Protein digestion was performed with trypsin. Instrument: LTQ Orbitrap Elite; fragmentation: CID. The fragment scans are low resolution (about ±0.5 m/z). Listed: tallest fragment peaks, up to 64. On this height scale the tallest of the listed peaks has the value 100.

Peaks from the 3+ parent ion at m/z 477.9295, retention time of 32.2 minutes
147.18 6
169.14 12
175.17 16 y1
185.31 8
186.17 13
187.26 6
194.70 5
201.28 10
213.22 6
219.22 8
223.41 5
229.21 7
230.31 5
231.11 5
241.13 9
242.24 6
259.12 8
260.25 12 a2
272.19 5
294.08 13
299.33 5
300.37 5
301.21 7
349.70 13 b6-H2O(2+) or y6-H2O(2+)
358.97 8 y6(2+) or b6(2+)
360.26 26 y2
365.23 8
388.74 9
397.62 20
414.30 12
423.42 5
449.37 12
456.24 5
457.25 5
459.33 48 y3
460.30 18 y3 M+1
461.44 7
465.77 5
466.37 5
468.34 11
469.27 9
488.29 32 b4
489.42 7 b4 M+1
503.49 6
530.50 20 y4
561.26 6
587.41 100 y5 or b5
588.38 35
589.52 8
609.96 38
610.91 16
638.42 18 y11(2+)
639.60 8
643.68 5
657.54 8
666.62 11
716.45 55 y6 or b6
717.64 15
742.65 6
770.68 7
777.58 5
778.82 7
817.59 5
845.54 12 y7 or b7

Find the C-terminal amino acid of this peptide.
Arginine, i.e. R.

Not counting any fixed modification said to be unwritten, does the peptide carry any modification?
Yes. Modification list: carbamidomethylation on K11.

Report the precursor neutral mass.
From (m/z − 1.00728) × 3 we get 1430.767 Da.

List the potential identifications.
RMSLVEEGAVK(+57.02)R
Conf.: high

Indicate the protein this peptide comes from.
Glycogen phosphorylase, muscle form (Pygm, Q9WUB3), residues 428 to 439 (shared; other genes: 1).

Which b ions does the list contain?
b4.

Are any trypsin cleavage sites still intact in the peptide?
The chain stayed uncut after R1, which makes 1.